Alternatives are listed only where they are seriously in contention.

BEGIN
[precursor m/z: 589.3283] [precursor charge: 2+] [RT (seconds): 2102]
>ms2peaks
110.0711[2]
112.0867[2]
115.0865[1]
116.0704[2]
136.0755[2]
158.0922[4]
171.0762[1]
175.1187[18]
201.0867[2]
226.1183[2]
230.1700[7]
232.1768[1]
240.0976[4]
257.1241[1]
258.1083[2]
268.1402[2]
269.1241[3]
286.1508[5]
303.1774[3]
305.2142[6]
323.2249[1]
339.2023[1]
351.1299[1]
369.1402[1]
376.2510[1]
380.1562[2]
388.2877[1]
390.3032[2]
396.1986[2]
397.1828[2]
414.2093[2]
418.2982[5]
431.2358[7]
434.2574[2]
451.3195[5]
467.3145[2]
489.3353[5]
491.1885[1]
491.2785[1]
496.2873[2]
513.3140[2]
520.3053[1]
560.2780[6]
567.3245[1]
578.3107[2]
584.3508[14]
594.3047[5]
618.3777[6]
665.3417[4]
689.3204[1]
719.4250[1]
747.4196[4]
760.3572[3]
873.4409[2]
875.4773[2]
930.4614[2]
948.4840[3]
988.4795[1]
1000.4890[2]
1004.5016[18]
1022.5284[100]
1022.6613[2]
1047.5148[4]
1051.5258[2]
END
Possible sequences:
- (+304.21)-LAEEQQR - 0.50
- (+304.21)-IAEEQQR - 0.50
Marked peaks, assuming the first: 112.09 [immonium R-NH3] | 158.09 [y1-NH3] | 175.12 [y1] | 286.15 [y2-NH3] | 303.18 [y2] | 305.21 [tag ion] | 390.30 [a1] | 414.21 [y3-NH3] | 418.30 [b1] | 431.24 [y3] | 489.34 [b2] | 560.28 [y4] | 618.38 [b3] | 689.32 [y5] | 719.43 [a4] | 747.42 [b4] | 760.36 [y6] | 875.48 [b5]

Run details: The sample analysed here came from Mus musculus. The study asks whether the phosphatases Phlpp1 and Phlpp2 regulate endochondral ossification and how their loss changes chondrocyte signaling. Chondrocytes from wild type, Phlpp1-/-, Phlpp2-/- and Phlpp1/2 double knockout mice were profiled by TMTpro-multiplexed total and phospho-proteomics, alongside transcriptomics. Recorded for this sample: material: chondrocytes; extract: total protein (unenriched); fraction: 04. Proteolysis: trypsin. Tandem mass spectra were obtained on Orbitrap Fusion Lumos.